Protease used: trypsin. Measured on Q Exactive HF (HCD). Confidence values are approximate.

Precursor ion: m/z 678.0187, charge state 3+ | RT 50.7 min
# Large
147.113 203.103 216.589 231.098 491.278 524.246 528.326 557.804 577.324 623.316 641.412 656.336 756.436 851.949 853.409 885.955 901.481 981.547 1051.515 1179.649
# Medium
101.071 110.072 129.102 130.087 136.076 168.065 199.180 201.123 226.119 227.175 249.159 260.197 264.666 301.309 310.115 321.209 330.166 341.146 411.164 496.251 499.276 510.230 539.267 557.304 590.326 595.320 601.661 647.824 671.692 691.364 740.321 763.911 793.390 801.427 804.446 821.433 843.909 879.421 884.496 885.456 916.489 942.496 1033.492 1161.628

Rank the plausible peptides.
TEVTGDHIPTPQDLPQRK (confidence 0.99)

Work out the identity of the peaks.
101.071 is immonium Q, 110.072 is immonium H, 129.102 is y(1)-H2O+, 130.087 is y(1)-NH3+, 147.113 is y(1)+, 201.123 is internal VT, 203.103 is a(2)+, 226.119 is internal PQ, 231.098 is b(2)+, 264.666 is y(4)++, 310.115 is internal GDH, 321.209 is y(5)++, 330.166 is b(3)+, 341.146 is internal PQD, 411.164 is internal TGDH, 491.278 is y(8)++, 528.326 is y(4)+, 590.326 is y(10)++, 641.412 is y(5)+, 740.321 is b(7)+, 756.436 is y(6)+, 763.911 is y(13)-H2O++, 801.427 is y(14)++, 851.949 is y(15)++, 853.409 is b(8)+, 884.496 is y(7)+, 901.481 is y(16)++, 981.547 is y(8)+, 1033.492 is b(10)-H2O+, 1051.515 is b(10)+, 1161.628 is y(10)-H2O+, 1179.649 is y(10)+

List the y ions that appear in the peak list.
y1, y4, y5, y6, y7, y8, y10, y14, y15 and y16.

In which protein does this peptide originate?
cAMP-regulated phosphoprotein 19 (Arpp19, P56212), residues 85 to 102.

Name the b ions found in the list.
b2, b3, b7, b8 and b10.